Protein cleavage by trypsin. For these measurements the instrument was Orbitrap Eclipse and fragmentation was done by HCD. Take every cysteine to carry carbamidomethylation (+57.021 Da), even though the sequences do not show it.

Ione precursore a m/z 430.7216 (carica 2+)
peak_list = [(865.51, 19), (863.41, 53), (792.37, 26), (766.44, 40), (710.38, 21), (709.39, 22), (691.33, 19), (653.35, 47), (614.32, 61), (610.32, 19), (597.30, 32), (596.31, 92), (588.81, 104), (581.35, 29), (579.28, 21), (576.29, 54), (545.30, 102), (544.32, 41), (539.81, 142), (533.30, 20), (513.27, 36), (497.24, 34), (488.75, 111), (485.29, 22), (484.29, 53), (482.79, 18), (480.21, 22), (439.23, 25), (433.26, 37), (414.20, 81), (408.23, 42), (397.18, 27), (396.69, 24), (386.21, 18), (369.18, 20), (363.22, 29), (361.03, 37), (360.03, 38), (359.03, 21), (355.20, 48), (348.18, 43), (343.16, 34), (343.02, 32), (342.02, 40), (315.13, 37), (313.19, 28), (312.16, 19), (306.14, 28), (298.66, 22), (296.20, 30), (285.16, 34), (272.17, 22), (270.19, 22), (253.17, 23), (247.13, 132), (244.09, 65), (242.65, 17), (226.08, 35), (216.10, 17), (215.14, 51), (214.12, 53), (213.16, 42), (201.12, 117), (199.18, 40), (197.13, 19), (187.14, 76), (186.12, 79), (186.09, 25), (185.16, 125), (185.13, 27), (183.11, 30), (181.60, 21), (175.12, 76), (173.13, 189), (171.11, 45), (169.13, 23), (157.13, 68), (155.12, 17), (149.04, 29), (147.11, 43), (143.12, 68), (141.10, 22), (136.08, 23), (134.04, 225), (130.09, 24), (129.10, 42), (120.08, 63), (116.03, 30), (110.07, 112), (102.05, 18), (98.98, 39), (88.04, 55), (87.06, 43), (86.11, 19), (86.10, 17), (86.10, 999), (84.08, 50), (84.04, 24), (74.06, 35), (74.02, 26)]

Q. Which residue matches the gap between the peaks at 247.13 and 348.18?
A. Gap of 101.05 observed, consistent with residue mass 101.05 for threonine (T).

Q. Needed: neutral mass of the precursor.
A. The calculation (m/z − 1.00728) × 2 returns 859.429 Da.

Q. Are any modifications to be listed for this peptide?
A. Yes. To be listed: deamidation on N8.

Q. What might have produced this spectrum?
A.
1. VANEVTLN[+0.9840] (confidence 0.99)

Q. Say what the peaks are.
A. 74.06 immonium T, 84.04 immonium E-H2O, 86.10 immonium L/I, 87.06 immonium N, 102.05 immonium E, 116.03 y1-H2O, 134.04 y1, 143.12 a2, 171.11 b2, 247.13 y2, 285.16 b3, 315.13 internal ANE, 343.16 internal NEV, 348.18 y3, 386.21 a4, 414.20 b4, 513.27 b5, 576.29 y5, 596.31 b6-H2O, 614.32 b6, 709.39 b7-H2O, 710.38 b7-NH3

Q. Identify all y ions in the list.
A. y1, y2, y3 and y5.